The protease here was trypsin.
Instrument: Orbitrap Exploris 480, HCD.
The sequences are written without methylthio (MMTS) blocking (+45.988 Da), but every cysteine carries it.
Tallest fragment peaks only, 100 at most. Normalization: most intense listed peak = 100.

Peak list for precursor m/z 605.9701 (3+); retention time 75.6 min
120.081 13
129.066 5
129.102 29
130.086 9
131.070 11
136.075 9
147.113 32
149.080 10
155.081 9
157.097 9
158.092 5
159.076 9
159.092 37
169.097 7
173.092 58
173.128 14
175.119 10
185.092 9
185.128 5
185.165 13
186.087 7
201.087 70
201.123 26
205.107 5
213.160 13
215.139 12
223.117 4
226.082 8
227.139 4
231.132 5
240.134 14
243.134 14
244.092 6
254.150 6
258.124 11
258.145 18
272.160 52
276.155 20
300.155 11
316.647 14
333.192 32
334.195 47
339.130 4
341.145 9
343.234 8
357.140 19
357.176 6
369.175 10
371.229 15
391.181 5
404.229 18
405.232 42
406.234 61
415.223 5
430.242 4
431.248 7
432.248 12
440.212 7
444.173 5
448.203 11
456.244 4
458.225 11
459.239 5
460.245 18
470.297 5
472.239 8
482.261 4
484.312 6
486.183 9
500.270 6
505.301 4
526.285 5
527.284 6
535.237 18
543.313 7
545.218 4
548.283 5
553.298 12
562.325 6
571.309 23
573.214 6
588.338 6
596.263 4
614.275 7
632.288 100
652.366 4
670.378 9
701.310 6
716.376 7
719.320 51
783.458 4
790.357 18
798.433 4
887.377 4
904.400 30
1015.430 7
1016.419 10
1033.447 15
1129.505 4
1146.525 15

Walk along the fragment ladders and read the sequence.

With a charge of 3+, the precursor at m/z 605.9701 amounts to 1814.888 Da as a neutral molecule.

y series, C-terminal residue first, counted from water plus a proton (19.018):
y1 147.113: +128.095 = K
y2 276.155: +129.042 = E
y3 391.181: +115.026 = D
y4 448.203: +57.022 = G
y5 535.237: +87.034 = S
y6 632.288: +97.051 = P
y7 719.320: +87.032 = S
y8 790.357: +71.037 = A
y9 904.400: +114.043 = N
y10 1033.447: +129.047 = E
y11 1146.525: +113.078 = L/I
Taking the last y ion from MH+ leaves 669.37 = a gap, not read here

Starting from a proton (1.007), the b series reads from the N-terminus:
b2 201.087: +200.080 = a gap that may be A + E (this step gives no order)
b3 300.155: +99.068 = V
b5 458.225: +158.070 = a gap that may be A + S, or G + T (this step gives no order)
b6 571.309: +113.084 = L/I
b7 670.378: +99.069 = V
b8 783.458: +113.080 = L/I

Sequence with mass gaps: <gap 200.080>V<gap 158.070>LVLENASPSGDEK. Mass does not tell L from I, so L stands for either.

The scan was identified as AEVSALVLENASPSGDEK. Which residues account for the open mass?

- AE: calculated 200.080, observed 200.080
- SA: calculated 158.069, observed 158.070
Peptide mass: 1814.890 Da (calculated).

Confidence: firm
Fragment annotation: {"y1-H2O": 129.10, "y1-NH3": 130.09, "y1": 147.11, "internal SP-CO": 157.10, "internal NA-CO": 158.09, "internal SA": 159.08, "a2": 173.09, "internal SP": 185.09, "internal AL": 185.13, "internal LV-CO": 185.17, "internal NA": 186.09, "b2": 201.09, "internal LV": 213.16, "internal LE-CO": 215.14, "internal EN-H2O": 226.08, "internal LE": 243.13, "internal EN": 244.09, "y2-H2O": 258.15, "a3": 272.16, "y2": 276.16, "b3": 300.16, "y6 2+": 316.65, "internal PSGD": 357.14, "internal LEN": 357.18, "b4-H2O": 369.18, "internal VSAL": 371.23, "y3": 391.18, "b5-H2O": 440.21, "y4": 448.20, "internal VLEN": 456.24, "b5": 458.23, "internal PSGDE": 486.18, "y5": 535.24, "a6": 543.31, "b6-H2O": 553.30, "b6": 571.31, "y6-H2O": 614.28, "y6": 632.29, "b7-H2O": 652.37, "b7": 670.38, "y7-H2O": 701.31, "y7": 719.32, "b8": 783.46, "y8": 790.36, "y9-NH3": 887.38, "y9": 904.40, "y10-H2O": 1015.43, "y10-NH3": 1016.42, "y10": 1033.45, "y11-NH3": 1129.51, "y11": 1146.53}